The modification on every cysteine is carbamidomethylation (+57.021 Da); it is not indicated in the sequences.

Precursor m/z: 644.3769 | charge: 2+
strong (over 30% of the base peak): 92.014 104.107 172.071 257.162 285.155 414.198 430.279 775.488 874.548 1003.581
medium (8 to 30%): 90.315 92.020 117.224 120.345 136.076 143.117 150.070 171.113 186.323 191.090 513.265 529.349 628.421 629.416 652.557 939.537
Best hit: [Carbamyl]-AGLEVFVVVVGR
How sure: 90%
Other possibilities: none close
Modifications: carbamylation on the N-terminus | Calculated mass: 1286.7347 Da | Bond coverage: 7 of 11 | Observed mass: 1286.739 Da
What each peak is:
m/z 143.117: int. GL-CO
m/z 171.113: int. GL
m/z 172.071: b2
m/z 257.162: a3
m/z 285.155: b3
m/z 414.198: b4
m/z 430.279: y4
m/z 513.265: b5
m/z 529.349: y5
m/z 628.421: y6
m/z 775.488: y7
m/z 874.548: y8
m/z 939.537: b9-H2O
m/z 1003.581: y9

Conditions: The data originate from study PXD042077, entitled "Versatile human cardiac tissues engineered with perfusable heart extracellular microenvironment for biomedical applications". The sample material stems from Sus scrofa domesticus. Experimental condition: material: decellularized heart extracellular matrix hydrogel. Proteins were subjected to digestion with trypsin. Instrument: Q Exactive HF; fragmentation: HCD.